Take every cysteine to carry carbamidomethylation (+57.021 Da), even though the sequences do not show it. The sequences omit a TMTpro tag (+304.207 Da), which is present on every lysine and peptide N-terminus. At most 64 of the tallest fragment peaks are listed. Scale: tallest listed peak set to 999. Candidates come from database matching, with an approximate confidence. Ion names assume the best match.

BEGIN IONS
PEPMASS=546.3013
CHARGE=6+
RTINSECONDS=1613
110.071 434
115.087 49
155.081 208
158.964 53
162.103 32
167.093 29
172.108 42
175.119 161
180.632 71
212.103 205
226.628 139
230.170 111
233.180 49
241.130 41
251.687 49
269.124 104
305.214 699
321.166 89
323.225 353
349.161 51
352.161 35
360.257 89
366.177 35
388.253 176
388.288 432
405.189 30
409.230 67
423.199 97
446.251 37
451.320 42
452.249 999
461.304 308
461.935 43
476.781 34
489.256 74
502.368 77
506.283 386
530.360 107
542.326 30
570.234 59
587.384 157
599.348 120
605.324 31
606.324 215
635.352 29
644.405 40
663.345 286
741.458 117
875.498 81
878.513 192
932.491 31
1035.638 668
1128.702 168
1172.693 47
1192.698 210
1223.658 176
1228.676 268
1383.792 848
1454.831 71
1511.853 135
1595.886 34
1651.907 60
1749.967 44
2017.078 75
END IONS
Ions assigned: y1 175.119, y3 409.230, y4 506.283, y6 1035.638, y7 1172.693, y10 1383.792, y10+++ 461.935, y11 1454.831, y12 1511.853, b1 452.249, b3 606.324, b4 663.345, b6 1192.698, y4-NH3 489.256, y14-CH4SO 1651.907, y19-CH4SO 2017.078, b3-CH4SO 542.326, b4-CH4SO 599.348, b6-CH4SO 1128.702, a4 635.352, internal PG 155.081, internal PGG 212.103, internal PGGG 269.124, internal PGGH 349.161, internal PGGGP 366.177, internal PGGGPG 423.199, internal PK-CO 502.368, internal PK 530.360, internal GPK 587.384, internal GGPK 644.405, internal PGGPK 741.458, internal PGGHPK 878.513, imm(H) 110.071, cleaved tag 305.214
Best hit: M(ox)PGGPKPGGGPGM(ox)GAPGGHPKPPHR
Estimated probability: 0.98
Theoretical neutral mass: 3271.7641 Da; Precursor error: +0.0 ppm; Intensity explained: 71%; Organism: Rattus norvegicus; Observed mass: 3271.764 Da; Order not shown by the fragments: P2-G3, P5-K6, P7-M13, P16-G18, P20-K21, P23-H24

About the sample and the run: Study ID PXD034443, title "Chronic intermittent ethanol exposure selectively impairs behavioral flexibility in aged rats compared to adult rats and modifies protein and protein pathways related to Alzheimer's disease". The sample was sourced from Rattus norvegicus. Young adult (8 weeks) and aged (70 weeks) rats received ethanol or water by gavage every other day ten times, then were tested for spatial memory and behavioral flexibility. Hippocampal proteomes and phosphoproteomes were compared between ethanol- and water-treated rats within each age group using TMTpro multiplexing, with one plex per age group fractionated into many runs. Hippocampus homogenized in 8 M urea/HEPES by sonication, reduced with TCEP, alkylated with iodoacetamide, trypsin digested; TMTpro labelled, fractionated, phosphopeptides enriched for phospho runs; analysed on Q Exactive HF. Cleaved with trypsin. Acquisition was done on Q Exactive HF.